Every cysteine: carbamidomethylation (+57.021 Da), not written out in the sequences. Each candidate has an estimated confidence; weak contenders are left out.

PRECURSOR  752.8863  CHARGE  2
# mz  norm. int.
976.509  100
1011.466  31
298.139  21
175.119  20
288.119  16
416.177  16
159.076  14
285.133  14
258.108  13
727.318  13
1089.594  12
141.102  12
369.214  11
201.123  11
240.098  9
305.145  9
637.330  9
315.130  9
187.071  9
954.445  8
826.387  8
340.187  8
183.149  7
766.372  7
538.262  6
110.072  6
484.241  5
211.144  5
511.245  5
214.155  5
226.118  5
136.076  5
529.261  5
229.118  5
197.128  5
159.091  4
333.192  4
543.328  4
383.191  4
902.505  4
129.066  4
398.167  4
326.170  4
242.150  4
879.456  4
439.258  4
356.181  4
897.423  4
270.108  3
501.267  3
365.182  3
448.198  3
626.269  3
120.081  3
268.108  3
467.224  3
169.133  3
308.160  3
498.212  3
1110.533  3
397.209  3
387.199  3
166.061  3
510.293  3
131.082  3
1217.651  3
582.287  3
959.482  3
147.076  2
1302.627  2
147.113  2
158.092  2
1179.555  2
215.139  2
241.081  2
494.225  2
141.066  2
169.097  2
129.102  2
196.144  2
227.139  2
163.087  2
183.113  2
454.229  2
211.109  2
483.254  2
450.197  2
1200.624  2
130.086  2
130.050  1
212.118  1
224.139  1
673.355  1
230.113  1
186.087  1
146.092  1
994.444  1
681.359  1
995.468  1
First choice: TGEQLPIEVAYER [very high]
Chemical formula: C66H105N17O23
Intensity explained: 56%
Observed mass: 1503.758 Da
Fragment ions: 131.082 is a2, 136.076 is immonium Y, 141.066 is b2-H2O, 158.092 is y1-NH3, 159.076 is b2, 175.119 is y1, 183.149 is internal LP-CO, 187.071 is internal GE, 201.123 is internal EV-CO, 211.109 is internal EV-H2O, 211.144 is internal LP, 214.155 is internal QL-CO, 229.118 is internal EV, 230.113 is internal EQ-CO, 240.098 is internal EQ-H2O, 242.150 is internal QL, 258.108 is internal EQ, 270.108 is b3-H2O, 288.119 is b3, 315.130 is internal GEQ, 340.187 is internal PIE, 398.167 is b4-H2O, 416.177 is b4, 439.258 is internal PIEV, 450.197 is y3-NH3, 467.224 is y3, 501.267 is a5, 510.293 is internal PIEVA, 529.261 is b5, 538.262 is y4, 637.330 is y5, 673.355 is internal PIEVAY, 766.372 is y6, 879.456 is y7, 959.482 is y8-NH3, 976.509 is y8, 1089.594 is y9, 1200.624 is y10-NH3, 1217.651 is y10

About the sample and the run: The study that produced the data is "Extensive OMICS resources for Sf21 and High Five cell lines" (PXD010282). The study's record names Spodoptera frugiperda and Trichoplusia ni. Enzyme used for proteolysis: trypsin. Fragment m/z values are singly charged equivalents where a charge could be assigned, and as recorded otherwise.